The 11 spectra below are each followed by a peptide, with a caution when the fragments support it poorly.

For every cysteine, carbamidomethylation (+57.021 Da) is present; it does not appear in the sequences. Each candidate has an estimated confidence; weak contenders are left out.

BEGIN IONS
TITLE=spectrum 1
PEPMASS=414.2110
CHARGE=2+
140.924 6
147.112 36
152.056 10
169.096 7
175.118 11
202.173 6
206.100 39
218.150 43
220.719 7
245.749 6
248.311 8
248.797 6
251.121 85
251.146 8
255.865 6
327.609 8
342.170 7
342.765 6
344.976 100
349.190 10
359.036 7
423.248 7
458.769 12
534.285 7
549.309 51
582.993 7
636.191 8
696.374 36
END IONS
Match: MFSLMAK (90%)
Modified residues: none
What each peak is:
y1 147.112
y2 218.150
y3 349.190
y5 549.309
y6 696.374
a2 251.121

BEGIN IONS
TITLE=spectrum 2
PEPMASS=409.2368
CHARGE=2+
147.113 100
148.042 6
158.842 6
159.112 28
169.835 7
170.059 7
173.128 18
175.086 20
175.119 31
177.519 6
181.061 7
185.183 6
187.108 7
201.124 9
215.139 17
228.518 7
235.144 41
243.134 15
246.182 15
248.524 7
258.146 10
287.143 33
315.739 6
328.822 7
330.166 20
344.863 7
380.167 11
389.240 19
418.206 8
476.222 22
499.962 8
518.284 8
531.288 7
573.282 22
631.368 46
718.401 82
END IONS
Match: VSIELEK (90%)
Modified residues: none
What each peak is:
y1 147.113
y3 389.240
y4 518.284
y5 631.368
y6 718.401
b2 187.108
y2-H2O 258.146
a2 159.112
internal SI-CO 173.128
internal SI 201.124
internal IE-CO 215.139
internal IE 243.134
internal SIE 330.166

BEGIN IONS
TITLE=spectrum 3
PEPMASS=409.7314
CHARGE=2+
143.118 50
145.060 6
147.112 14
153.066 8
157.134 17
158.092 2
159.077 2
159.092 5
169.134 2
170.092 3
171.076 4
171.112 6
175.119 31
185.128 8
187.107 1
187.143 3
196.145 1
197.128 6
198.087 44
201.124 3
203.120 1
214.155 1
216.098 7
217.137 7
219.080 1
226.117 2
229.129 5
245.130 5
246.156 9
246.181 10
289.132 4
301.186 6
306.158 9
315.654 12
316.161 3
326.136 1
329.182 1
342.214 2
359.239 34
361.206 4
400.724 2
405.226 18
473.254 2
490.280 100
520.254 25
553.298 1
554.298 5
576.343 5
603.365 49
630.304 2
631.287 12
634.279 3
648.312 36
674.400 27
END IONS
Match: GSALMLAR (95%)
Modified residues: none
What each peak is:
y1 175.119
y2 246.156
y3 359.239
y4 490.280
y5 603.365
y6 674.400
b2 145.060
b3 216.098
b4 329.182
y1-NH3 158.092
y2-NH3 229.129
y3-NH3 342.214
y4-NH3 473.254
b3-H2O 198.087
a4 301.186
p-H2O^2 400.724
internal AL-CO 157.134
internal SA 159.077
internal AL 185.128
internal LM-CO 217.137
internal LM 245.130

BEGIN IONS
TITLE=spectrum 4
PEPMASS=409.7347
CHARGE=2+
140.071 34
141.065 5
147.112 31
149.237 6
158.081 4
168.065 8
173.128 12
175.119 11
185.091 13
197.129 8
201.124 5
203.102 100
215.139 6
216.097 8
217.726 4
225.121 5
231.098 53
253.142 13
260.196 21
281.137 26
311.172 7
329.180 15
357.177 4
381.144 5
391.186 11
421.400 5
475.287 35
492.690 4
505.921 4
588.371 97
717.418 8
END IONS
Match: TELSQIK (85%)
Modified residues: none
What each peak is:
y1 147.112
y2 260.196
y4 475.287
y5 588.371
y6 717.418
b2 231.098
a2 203.102
internal LS-CO 173.128
internal LS 201.124
internal SQ 216.097
internal LSQ-H2O 311.172
internal LSQ 329.180

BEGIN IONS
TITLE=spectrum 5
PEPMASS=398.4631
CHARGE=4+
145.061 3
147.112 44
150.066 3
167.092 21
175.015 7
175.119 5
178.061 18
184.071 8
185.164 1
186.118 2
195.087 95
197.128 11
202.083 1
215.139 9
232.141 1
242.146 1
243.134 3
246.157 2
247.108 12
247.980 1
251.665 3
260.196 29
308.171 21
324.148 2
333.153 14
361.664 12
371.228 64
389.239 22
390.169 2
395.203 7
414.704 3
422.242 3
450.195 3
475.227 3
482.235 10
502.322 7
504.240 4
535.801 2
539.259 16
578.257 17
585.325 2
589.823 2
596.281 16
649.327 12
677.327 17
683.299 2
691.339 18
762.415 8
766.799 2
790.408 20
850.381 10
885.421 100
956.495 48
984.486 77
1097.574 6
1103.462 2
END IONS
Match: unidentified

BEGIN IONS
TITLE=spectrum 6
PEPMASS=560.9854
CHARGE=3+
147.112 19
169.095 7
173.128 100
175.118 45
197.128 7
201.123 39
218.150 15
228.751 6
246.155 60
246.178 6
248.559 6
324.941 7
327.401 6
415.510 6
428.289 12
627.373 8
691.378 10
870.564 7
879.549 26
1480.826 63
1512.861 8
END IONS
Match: SLVEQRPAWVSPLAK (90%)
Modified residues: none
What each peak is:
y1 147.112
y2 218.150
y4 428.289
y12^2 691.378
y13 1480.826
b2 201.123
a2 173.128
internal PA 169.095

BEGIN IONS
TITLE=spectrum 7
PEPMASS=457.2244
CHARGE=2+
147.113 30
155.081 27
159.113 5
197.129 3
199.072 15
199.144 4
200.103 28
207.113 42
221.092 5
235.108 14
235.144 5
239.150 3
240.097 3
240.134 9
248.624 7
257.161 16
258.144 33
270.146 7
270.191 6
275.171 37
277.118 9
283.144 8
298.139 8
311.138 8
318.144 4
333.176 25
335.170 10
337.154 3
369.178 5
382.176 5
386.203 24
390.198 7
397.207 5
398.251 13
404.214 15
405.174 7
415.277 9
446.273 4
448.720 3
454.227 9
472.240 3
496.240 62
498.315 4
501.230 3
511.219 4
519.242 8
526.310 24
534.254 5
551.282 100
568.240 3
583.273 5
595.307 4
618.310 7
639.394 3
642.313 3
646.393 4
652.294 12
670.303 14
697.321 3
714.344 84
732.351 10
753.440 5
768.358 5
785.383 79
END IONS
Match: GAAYFEQK (98%)
Modified residues: none
What each peak is:
y1 147.113
y2 275.171
y3 404.214
y4 551.282
y5 714.344
y6 785.383
b3 200.103
y2-H2O 257.161
y2-NH3 258.144
y3-H2O 386.203
y4-NH3 534.254
y5-NH3 697.321
y6-NH3 768.358
internal AY-CO 207.113
internal AY 235.108
internal FE 277.118
internal YF-CO 283.144
internal YF 311.138
internal AYF 382.176
internal FEQ 405.174
internal AYFE 511.219
internal YFEQ 568.240

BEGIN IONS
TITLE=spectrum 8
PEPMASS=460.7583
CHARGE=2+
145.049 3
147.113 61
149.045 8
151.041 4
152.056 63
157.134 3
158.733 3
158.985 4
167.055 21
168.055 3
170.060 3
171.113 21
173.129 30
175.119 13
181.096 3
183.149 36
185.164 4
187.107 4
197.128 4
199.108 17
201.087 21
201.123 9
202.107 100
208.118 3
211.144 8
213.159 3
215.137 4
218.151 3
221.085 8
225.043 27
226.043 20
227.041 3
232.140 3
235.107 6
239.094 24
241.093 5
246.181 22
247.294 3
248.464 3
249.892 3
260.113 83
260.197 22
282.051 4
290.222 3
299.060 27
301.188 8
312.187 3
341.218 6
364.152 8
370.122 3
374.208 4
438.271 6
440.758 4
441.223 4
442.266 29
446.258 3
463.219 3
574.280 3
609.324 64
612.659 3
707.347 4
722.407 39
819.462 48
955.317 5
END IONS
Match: TPIYAEVK (95%)
Modified residues: none
What each peak is:
y1 147.113
y2 246.181
y4 446.258
y5 609.324
y6 722.407
y7 819.462
b2 199.108
b2-H2O 181.096
a2 171.113
internal YAE 364.152
internal PIY 374.208
internal YAEV 463.219

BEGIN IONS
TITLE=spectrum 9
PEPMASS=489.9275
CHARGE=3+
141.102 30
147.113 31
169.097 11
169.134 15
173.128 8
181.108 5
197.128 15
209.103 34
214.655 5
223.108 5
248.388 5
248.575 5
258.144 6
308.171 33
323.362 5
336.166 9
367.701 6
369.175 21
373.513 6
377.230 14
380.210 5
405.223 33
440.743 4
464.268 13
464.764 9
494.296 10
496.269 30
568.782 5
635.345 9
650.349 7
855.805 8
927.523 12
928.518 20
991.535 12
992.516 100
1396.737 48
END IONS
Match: no reliable match

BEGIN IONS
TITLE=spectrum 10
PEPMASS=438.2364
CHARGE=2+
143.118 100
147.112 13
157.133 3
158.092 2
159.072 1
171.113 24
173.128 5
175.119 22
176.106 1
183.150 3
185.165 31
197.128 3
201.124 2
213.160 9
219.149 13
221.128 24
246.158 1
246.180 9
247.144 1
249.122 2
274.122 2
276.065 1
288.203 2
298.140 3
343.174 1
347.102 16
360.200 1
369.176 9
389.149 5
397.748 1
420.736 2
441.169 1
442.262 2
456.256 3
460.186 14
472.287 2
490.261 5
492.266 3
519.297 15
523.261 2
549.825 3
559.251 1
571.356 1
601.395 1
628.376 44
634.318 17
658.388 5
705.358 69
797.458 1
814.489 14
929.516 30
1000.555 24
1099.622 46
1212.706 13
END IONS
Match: GLADCLVK (75%)
What each peak is:
y1 147.112
y2 246.180
y4 519.297
y5 634.318
y6 705.358
b2 171.113
a2 143.118
internal ADC 347.102
internal DCL 389.149
internal LADC 460.186

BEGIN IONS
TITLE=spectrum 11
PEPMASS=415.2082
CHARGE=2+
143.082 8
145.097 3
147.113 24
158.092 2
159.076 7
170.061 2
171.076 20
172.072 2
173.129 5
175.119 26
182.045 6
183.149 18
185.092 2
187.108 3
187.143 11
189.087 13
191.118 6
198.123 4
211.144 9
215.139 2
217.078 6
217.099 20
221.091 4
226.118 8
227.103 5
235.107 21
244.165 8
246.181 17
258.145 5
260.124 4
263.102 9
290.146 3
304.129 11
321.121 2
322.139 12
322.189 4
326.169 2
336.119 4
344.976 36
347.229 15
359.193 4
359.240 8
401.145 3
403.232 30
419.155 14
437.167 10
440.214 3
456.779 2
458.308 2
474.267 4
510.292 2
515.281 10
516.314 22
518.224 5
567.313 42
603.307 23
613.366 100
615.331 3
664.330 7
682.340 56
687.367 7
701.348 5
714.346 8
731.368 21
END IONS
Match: FDGYTVK (95%)
Modified residues: none
What each peak is:
y1 147.113
y2 246.181
y3 347.229
y4 510.292
y5 567.313
y6 682.340
b2 263.102
y6-H2O 664.330
a2 235.107
internal GYT-H2O 304.129
internal GYT 322.139
internal DGY 336.119
internal DGYT 437.167

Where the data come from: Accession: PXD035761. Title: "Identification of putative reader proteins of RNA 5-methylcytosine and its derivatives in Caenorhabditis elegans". The sample under study is from Caenorhabditis elegans. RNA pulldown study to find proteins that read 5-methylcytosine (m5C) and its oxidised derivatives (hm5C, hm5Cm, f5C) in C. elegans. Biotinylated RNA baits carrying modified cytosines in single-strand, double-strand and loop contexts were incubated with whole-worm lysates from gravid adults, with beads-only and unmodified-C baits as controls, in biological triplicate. Enzymatic digestion was performed using trypsin. Note that the instrument was Q Exactive. Where isotope peaks gave a fragment's charge, it was converted to its singly charged m/z.